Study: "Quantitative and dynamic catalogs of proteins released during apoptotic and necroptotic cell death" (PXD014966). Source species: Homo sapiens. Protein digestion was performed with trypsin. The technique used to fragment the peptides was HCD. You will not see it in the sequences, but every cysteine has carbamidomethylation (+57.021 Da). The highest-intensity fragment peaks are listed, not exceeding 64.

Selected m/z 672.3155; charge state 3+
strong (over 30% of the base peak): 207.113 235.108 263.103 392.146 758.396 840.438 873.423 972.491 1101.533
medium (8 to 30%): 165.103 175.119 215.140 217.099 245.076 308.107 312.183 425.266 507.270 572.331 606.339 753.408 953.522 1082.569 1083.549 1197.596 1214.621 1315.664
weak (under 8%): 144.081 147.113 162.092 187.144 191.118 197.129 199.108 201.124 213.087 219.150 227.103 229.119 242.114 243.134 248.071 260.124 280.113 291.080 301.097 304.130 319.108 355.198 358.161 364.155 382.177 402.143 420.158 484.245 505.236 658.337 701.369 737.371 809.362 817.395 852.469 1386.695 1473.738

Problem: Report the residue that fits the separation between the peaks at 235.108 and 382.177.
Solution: The step is 147.069; phenylalanine (F) has residue mass 147.068 and matches it.

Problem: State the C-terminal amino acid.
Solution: That is arginine (R).

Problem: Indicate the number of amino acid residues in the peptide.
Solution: It contains 17 residues.

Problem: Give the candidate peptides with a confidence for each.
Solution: SFFCSATLEVDGEFLHR (very high, 99%)

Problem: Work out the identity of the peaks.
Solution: y1 (175.119) | y3 (425.266) | y4 (572.331) | y5 (701.369) | y6 (758.396) | y7 (873.423) | y8 (972.491) | y9 (1101.533) | y10 (1214.621) | y11 (1315.664) | y11++ (658.337) | y12 (1386.695) | y13 (1473.738) | y13++ (737.371) | y14++ (817.395) | b2 (235.108) | b3 (382.177) | y10-NH3 (1197.596) | b2-H2O (217.099) | a2 (207.113) | internal-TL-CO (187.144) | internal-TL-H2O (197.129) | internal-EV-CO (201.124) | internal-TL (215.140) | internal-EV (229.119) | internal-SAT-H2O (242.114) | internal-LE (243.134) | internal-CS (248.071) | internal-SAT (260.124) | internal-FC-CO (280.113) | internal-CSA-H2O (301.097) | internal-FC (308.107) | internal-CSA (319.108) | internal-CSAT (420.158)

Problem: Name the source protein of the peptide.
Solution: Intercellular adhesion molecule 3 (ICAM3, P32942), residues 372 to 388.

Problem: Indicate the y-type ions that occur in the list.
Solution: y1, y3, y4, y5, y6, y7, y8, y9, y10, y11, y12, y13 and y14.